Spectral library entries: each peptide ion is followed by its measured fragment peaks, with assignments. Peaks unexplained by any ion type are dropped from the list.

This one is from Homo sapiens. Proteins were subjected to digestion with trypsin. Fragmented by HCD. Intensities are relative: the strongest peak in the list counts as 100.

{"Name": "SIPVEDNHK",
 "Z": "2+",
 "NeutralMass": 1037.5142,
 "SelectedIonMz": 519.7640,
 "mz": [102.0551, 110.0713, 129.1020, 130.0860, 147.1124, 169.1331, 173.1280, 197.1280, 201.1228, 252.1089, 266.1606, 284.1707, 326.1703, 381.1863, 398.2138, 410.7004, 419.7050, 441.1971, 513.2388, 624.2724, 642.2827, 692.2983, 723.3392, 741.3503, 820.3851, 821.3776, 838.4035],
 "intensity": [8, 20, 39, 17, 34, 57, 100, 25, 14, 4, 5, 8, 4, 3, 12, 9, 65, 4, 7, 12, 34, 7, 4, 23, 5, 7, 34],
 "assignment": ["imm(E)", "imm(H)", "y1-H2O", "y1-NH3", "y1", "internal-PV-CO", "a2", "internal-PV", "b2", "internal-NH", "y2-H2O", "y2", "internal-PVE", "y3-NH3", "y3", "y7-H2O++", "y7++", "internal-PVED", "y4", "y5-H2O", "y5", "internal-PVEDNH", "y6-H2O", "y6", "y7-H2O", "y7-NH3", "y7"]}
Certainty: almost certain